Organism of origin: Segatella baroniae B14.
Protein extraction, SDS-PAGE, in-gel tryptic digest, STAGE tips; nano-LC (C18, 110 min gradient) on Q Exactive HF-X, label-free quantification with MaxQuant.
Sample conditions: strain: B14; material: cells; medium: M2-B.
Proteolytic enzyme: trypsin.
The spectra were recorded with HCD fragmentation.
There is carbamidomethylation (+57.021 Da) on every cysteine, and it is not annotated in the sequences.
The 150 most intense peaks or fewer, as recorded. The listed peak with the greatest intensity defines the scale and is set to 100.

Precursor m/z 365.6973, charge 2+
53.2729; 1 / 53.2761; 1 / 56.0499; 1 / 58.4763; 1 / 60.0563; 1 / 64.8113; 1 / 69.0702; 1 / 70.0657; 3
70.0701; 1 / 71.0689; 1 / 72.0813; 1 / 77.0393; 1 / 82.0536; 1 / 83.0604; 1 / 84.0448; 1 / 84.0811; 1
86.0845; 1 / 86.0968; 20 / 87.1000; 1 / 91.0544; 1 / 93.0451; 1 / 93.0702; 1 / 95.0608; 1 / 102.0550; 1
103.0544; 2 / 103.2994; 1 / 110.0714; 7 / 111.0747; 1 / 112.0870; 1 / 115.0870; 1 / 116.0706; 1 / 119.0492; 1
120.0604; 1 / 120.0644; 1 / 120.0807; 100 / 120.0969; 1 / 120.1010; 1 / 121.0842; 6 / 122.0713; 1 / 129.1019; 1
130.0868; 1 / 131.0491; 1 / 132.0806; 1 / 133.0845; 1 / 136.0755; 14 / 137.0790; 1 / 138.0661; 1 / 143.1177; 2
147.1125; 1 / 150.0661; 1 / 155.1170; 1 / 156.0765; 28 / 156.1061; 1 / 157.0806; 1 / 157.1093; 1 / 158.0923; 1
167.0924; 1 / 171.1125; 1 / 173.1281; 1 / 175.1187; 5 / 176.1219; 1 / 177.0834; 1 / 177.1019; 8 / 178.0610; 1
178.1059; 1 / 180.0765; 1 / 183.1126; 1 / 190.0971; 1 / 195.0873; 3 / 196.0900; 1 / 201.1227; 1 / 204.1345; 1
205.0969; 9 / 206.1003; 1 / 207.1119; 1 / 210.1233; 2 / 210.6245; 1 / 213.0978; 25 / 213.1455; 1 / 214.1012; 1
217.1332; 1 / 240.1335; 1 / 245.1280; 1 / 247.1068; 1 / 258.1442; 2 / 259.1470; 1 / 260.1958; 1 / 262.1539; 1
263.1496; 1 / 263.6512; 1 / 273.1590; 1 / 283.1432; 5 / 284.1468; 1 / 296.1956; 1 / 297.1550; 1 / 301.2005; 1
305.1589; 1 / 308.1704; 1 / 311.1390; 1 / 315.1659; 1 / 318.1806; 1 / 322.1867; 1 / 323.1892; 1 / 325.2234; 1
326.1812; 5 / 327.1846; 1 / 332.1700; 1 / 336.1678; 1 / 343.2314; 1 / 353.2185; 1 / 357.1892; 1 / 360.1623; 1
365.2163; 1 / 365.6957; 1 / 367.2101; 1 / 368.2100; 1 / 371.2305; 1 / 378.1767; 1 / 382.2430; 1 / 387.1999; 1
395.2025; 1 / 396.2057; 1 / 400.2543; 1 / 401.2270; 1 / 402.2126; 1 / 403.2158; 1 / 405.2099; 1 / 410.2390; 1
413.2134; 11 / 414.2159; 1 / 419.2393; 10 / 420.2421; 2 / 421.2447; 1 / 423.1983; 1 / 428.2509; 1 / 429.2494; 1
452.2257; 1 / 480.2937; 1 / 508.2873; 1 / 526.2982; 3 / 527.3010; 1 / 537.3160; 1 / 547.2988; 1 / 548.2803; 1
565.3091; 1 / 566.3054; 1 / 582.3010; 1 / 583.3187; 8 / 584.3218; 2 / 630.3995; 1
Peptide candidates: {"FGLSLGH": "confident"}
Error: -1.3 ppm | Explained intensity: 77% | Backbone bonds with an ion: 6 of 6 | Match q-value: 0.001 | Residues whose order the peaks leave open: none
Fragment assignments:
- immonium L/I, 86.0968
- immonium L/I+i, 87.1000
- immonium H, 110.0714
- immonium H+i, 111.0747
- immonium F, 120.0807
- immonium F+i, 121.0842
- y1-18, 138.0661
- GL-28 internal, 143.1177
- y1, 156.0765
- y1+i, 157.0806
- GL internal, 171.1125
- LS-28 internal, 173.1281
- a2, 177.1019
- a2+i, 178.1059
- LS-18 internal, 183.1126
- y2-18, 195.0873
- y2-18+i, 196.0900
- LS internal, 201.1227
- b2, 205.0969
- b2+i, 206.1003
- y4^2, 207.1119
- y2, 213.0978
- y2+i, 214.1012
- GLS-18 internal, 240.1335
- GLS internal, 258.1442
- GLS internal+i, 259.1470
- y5^2, 263.6512
- y3-18, 308.1704
- b3, 318.1806
- y3, 326.1812
- y3+i, 327.1846
- p^2, 365.6957
- GLSL internal, 371.2305
- b4-18, 387.1999
- y4-18, 395.2025
- y4-18+i, 396.2057
- b4, 405.2099
- y4, 413.2134
- y4+i, 414.2159
- y5-18, 508.2873
- y5, 526.2982
- y5+i, 527.3010
- y6-18, 565.3091
- y6, 583.3187
- y6+i, 584.3218